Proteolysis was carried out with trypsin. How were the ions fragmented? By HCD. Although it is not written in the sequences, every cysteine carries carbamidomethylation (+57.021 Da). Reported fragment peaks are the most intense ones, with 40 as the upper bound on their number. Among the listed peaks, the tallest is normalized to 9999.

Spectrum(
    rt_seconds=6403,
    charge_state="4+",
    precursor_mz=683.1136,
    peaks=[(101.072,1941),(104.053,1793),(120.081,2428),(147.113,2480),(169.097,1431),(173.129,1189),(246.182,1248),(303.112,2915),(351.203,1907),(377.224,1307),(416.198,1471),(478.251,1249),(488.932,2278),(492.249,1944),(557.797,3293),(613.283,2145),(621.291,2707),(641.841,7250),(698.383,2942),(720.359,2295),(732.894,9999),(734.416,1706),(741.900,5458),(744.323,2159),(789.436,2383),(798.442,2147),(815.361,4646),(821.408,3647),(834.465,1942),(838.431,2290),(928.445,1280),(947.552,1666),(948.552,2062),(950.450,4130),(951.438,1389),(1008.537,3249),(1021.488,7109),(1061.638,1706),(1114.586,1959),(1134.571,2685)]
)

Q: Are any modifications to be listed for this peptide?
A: No reportable modification.

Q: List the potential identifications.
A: RKAETIQADTPALSLIAETVEDMVK (high)

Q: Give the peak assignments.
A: 101.07 is imm(Q); 104.05 is imm(M); 147.11 is y1+; 169.10 is int. PA; 246.18 is y2+; 377.22 is y3+; 492.25 is y4+; 557.80 is b10++; 621.29 is y5+; 641.84 is b12++; 698.38 is b13++; 720.36 is y6+; 732.89 is b14-H2O++; 741.90 is b14++; 789.44 is b15-H2O++; 798.44 is b15++; 821.41 is y7+; 950.45 is y8+; 1021.49 is y9+; 1114.59 is b10+; 1134.57 is y10+

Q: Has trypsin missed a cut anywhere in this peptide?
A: 2, after R1 and K2.

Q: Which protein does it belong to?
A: Mediator of RNA polymerase II transcription subunit 1 (MED1, Q15648), residues 513 to 537.

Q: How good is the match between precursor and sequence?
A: Theory gives m/z 683.1152; the error is then -2.3 ppm.